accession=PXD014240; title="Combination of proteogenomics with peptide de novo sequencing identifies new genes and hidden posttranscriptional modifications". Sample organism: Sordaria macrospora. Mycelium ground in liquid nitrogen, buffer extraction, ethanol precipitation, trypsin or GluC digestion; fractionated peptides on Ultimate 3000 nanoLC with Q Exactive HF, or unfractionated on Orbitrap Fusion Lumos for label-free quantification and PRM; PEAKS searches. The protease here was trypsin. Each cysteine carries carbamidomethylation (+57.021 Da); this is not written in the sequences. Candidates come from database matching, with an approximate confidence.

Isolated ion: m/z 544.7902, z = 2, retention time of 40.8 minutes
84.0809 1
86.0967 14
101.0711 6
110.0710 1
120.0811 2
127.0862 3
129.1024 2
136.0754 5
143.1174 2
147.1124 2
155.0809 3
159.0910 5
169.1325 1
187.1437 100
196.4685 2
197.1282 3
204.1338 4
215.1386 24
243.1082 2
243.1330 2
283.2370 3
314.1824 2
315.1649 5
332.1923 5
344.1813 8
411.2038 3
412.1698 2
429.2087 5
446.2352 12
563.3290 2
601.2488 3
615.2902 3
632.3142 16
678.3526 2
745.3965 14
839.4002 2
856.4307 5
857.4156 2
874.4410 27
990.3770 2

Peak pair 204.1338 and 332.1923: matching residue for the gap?
Gap: 128.0585 | Match: glutamine (Q) | Residue mass: 128.0586

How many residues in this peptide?
9 residues.

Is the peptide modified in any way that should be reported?
No reportable modification.

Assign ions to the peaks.
147.11 (y1 +K) | 204.13 (y2 +G) | 332.19 (y3 +Q) | 446.24 (y4 +N) | 632.31 (y5 +W) | 745.40 (y6 +L) | 874.44 (y7 +E) | 215.14 (b2 +TI) | 344.18 (b3 +E) | 129.10 (y1-H2O) | 314.18 (y3-H2O) | 315.16 (y3-NH3) | 429.21 (y4-NH3) | 615.29 (y5-NH3) | 856.43 (y7-H2O) | 857.42 (y7-NH3) | 197.13 (b2-H2O) | 187.14 (a2) | 243.11 (internal NQ) | 243.13 (internal IE) | 84.08 (imm K-NH3) | 86.10 (imm L/I) | 101.07 (imm Q) | 159.09 (imm W)

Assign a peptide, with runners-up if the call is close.
TIELWNQGK [99%]

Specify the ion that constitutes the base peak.
The peak at m/z 187.1437 is the ion a2, which here means the first 2 residues (TI), charge 1+, minus CO.

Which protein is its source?
Dihydrodipicolinate synthetase (SMACR_07903, A0A8S8ZN77), residues 295 to 303.

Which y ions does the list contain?
y1, y2, y3, y4, y5, y6 and y7.